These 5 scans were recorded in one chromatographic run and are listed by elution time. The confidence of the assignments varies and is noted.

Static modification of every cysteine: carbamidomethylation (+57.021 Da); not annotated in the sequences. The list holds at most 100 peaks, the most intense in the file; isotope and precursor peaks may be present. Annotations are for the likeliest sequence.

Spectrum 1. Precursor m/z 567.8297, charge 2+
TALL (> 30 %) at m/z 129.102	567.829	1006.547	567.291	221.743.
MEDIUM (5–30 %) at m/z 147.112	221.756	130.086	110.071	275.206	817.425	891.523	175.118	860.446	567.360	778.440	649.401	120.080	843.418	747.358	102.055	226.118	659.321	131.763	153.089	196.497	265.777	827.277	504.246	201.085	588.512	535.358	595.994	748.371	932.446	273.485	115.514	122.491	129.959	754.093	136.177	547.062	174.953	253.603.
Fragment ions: 147.112 = y1+ +K, 275.206 = y2+ +K, 535.358 = y4+ +FL, 649.401 = y5+ +N, 778.440 = y6+ +Q(+0.98), 891.523 = y7+ +L, 1006.547 = y8+ +D, 747.358 = b6+, 860.446 = b7+ +L, 129.102 = y1-H2O+, 130.086 = y1-NH3+, 226.118 = b2-H2O+, 843.418 = b7-NH3+, 567.829 = precursor++, 120.080 = imm. F
Match: KDLQ(+0.98)NFLKK (probable)
Elemental formula: C52H87N13O15
Protein: Protein S100-A9 (S100A9, P06702)
Residues whose order the peaks leave open: none

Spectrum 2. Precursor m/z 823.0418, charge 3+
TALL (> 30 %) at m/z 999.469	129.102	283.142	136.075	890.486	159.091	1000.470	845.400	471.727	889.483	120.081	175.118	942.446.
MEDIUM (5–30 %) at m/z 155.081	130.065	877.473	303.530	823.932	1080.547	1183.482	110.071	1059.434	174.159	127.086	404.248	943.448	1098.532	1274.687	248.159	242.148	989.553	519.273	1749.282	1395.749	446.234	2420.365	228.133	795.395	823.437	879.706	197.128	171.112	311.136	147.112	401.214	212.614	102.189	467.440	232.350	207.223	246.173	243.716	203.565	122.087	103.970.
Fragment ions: 147.112 = y1+ +K, 248.159 = y2+ +T, 404.248 = y4+ +GV, 519.273 = y5+ +N(+0.98), 845.400 = y8+ +PND, 942.446 = y9+ +P, 471.727 = y9++, 999.469 = y10+ +G, 1098.532 = y11+ +V, 311.136 = b2+ +YF, 1183.482 = b10+, 129.102 = y1-H2O+, 283.142 = a2+, 127.086 = internal GP-CO, 155.081 = internal GP, 120.081 = imm. F, 136.075 = imm. Y, 159.091 = imm. W, 943.448 = y9+ iso1, 1000.470 = y10+ iso1
Match: YFEN(+0.98)GKDVNDWVGPPNDN(+0.98)GVTK (possible); YFENGKDVN(+0.98)DWVGPPNDN(+0.98)GVTK (unlikely)
Positional isomers that this scan does not fully resolve.

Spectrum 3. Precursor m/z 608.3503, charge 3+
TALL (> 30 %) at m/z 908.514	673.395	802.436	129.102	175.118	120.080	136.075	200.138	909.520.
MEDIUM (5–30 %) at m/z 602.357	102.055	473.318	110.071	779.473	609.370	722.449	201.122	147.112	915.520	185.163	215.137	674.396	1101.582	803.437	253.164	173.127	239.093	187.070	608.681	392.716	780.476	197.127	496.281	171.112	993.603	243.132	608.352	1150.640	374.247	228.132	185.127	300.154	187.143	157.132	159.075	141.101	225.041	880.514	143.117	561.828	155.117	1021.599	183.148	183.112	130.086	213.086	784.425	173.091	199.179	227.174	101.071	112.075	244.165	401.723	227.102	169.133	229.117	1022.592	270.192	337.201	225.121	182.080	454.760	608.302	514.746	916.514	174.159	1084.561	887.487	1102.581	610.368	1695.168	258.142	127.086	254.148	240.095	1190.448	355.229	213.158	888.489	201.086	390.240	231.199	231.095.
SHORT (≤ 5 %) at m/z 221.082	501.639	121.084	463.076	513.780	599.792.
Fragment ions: 147.112 = y1+ +K, 473.318 = y4+ +NVL, 602.357 = y5+ +Q(+0.98), 673.395 = y6+ +A, 337.201 = y6++, 802.436 = y7+ +E, 401.723 = y7++, 1101.582 = y10+ +Q(+0.98)VA, 784.425 = y14++, 722.449 = b7+, 1021.599 = b10+ +Q(+0.98)VA, 1150.640 = b11+ +E, 129.102 = y1-H2O+, 130.086 = y1-NH3+, 392.716 = y7-H2O++, 1084.561 = y10-NH3+, 608.352 = precursor+++, 300.154 = internal Q(+0.98)VA, 101.071 = imm. Q, 102.055 = imm. E, 608.681 = precursor+++ iso1, 674.396 = y6+ iso1, 803.437 = y7+ iso1, 1102.581 = y10+ iso1
Match: VVGPKQIQ(+0.98)VAEAQ(+0.98)NVLK (possible)

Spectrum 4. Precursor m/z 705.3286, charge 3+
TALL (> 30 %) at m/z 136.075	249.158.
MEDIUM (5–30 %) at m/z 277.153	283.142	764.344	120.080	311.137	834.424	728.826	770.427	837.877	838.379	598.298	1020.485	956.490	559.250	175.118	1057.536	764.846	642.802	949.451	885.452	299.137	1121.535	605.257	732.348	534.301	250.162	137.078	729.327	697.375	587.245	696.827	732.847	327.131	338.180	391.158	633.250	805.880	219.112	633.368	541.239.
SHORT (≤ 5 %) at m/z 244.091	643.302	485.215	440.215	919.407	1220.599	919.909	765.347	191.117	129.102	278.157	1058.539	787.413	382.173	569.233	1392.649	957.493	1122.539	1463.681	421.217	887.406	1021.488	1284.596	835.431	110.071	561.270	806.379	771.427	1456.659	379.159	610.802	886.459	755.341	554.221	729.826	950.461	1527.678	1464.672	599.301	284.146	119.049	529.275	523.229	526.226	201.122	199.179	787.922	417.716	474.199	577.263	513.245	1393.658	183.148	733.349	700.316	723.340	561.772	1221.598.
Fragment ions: nothing assigned
Match: unknown

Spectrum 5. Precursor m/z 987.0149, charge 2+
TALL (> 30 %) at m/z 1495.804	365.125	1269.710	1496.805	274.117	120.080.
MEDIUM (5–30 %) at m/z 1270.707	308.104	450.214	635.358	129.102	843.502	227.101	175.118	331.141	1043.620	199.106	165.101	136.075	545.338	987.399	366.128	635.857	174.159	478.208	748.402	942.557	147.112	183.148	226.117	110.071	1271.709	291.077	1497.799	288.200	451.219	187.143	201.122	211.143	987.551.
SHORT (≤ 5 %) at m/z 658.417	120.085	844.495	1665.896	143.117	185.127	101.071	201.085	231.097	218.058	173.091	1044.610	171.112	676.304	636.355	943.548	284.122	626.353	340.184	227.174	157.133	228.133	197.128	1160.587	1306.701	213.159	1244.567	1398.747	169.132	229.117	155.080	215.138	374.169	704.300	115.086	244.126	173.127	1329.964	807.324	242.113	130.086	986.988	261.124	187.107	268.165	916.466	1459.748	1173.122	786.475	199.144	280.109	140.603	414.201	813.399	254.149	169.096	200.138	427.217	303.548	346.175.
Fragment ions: 175.118 = y1+ +R, 288.200 = y2+ +L, 545.338 = y5+ +GTV, 658.417 = y6+ +L, 786.475 = y7+ +Q, 843.502 = y8+ +G, 942.557 = y9+ +V, 1043.620 = y10+ +T, 1269.710 = y12+ +PE, 635.358 = y12++, 1398.747 = y13+ +Q(+0.98), 1495.804 = y14+ +P, 748.402 = y14++, 1665.896 = y16+ +GL, 308.104 = b2+ +FC, 365.125 = b3+ +G, 478.208 = b4+ +L, 704.300 = b6+ +PQ(+0.98), 626.353 = y12-H2O++, 280.109 = a2+, 450.214 = a4+, 676.304 = a6+, 143.117 = internal GL-CO, 171.112 = internal GL, 173.127 = internal TV-CO, 183.148 = internal LP-CO, 199.106 = internal PQ(+0.98)-CO, 201.122 = internal TV, 211.143 = internal LP, 213.159 = internal VL, 218.058 = internal CG, 227.101 = internal PQ(+0.98), 231.097 = internal ET, 268.165 = internal GLP, 331.141 = internal CGL, 340.184 = internal LPQ(+0.98), 427.217 = internal PETV, 101.071 = imm. Q, 120.080 = imm. F, 366.128 = b3+ iso1, 451.219 = a4+ iso1, 635.857 = y12++ iso1, 636.355 = y12++ iso2, 1270.707 = y12+ iso1, 1271.709 = y12+ iso2, 1496.805 = y14+ iso1, 1497.799 = y14+ iso2
Match: FCGLPQ(+0.98)PETVGQLGTVLR (confident)
Elemental formula: C87H141N23O27S
Protein: Myeloperoxidase (MPO, P05164)
Residues whose order the peaks leave open: F1-C2, P7-E8, G14-V16

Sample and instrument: Sampled organism(s): Homo sapiens. Recorded for this sample: material: ancient dental calculus. Digestion of the proteins employed trypsin.